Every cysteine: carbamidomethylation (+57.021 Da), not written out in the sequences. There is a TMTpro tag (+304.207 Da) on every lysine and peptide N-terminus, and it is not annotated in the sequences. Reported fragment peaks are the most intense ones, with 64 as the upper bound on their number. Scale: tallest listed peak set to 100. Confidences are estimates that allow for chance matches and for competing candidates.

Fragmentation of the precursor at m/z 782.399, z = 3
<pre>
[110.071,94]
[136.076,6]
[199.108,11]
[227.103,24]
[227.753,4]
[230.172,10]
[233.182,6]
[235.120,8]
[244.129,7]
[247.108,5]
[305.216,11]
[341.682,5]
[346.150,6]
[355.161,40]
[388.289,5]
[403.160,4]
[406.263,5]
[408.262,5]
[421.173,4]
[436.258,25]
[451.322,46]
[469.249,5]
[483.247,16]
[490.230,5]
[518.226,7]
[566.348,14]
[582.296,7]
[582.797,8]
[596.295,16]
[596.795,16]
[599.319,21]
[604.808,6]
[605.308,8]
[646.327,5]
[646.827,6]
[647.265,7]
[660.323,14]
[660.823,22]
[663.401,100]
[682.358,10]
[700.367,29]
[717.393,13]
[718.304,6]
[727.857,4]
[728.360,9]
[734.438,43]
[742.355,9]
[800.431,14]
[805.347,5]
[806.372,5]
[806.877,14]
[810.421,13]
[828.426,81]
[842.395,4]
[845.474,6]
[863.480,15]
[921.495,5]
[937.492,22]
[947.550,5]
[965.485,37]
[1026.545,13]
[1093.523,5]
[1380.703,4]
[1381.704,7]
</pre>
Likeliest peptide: MYTQHPEQYEAPDK
Match confidence: 99%
Chemical formula: C92[13C]14H159N21[15N]4O32S; Cleavages seen: 12 of 13; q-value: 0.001; Organism: Homo sapiens; Neutral mass: 2344.175 Da
Identified fragments: 663.401 (y3), 110.071 (immonium H), 828.426 (b4), 451.322 (y1), 734.438 (y4), 355.161 (int. PEQ), 965.485 (b5), 700.367 (b3), 436.258 (b1), 227.103 (int. PE), 937.492 (a5), 599.319 (b2), 596.795 (b7 2+ M+1), 596.295 (b7 2+), 483.247 (b5 2+), 863.480 (y5), 566.348 (y2), 660.323 (b8 2+), 800.431 (a4), 810.421 (b4-H2O), 1026.545 (y6), 305.216 (cleaved tag), 199.108 (int. PE-CO), 682.358 (b3-H2O), 235.120 (int. HP), 1381.704 (y9 M+1), 518.226 (int. PEQY), 647.265 (int. PEQYE), 845.474 (y5-H2O), 136.076 (immonium Y), 718.304 (int. PEQYEA), 806.372 (b10 2+), 408.262 (a1), 1380.703 (y9), 421.173 (int. EQY), 403.160 (int. EQY-H2O)

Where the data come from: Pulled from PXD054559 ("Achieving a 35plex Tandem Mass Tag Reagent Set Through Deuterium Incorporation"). organism=Homo sapiens. Recorded for this sample: material: cells. The protein sample was treated with trypsin for digestion. Fragmentation by HCD.